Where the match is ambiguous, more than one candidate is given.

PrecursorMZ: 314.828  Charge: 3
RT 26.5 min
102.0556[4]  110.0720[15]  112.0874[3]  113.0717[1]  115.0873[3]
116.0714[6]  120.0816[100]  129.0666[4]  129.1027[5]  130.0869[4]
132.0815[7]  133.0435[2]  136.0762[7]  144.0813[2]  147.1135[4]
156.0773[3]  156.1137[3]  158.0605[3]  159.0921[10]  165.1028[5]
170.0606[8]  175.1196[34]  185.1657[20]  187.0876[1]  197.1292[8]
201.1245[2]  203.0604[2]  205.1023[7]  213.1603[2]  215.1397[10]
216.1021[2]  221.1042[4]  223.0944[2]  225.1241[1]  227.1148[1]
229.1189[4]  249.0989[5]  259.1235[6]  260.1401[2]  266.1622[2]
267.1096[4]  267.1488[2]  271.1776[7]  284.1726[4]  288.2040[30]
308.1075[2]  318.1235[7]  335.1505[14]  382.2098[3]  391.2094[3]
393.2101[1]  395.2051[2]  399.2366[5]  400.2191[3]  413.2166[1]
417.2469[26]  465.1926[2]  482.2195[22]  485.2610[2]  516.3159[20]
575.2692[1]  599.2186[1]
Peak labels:
110.0720  imm H
159.0921  imm W
129.1027  y1-H2O
102.0556  imm E
284.1726  y2
130.0869  y1-NH3
147.1135  y1
266.1622  y2-H2O
267.1488  y2-NH3
260.1401  a2
395.2051  y3-H2O
413.2166  y3
Proposed sequence: TWEIEHK
Estimated confidence: 0.85
PTMs: none | Calculated mass: 941.4607 Da | Observed mass: 941.462 Da | Residues the ladder does not order: T1-I4

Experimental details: The peptides come from proteins digested with trypsin. Spectra were acquired on Q Exactive.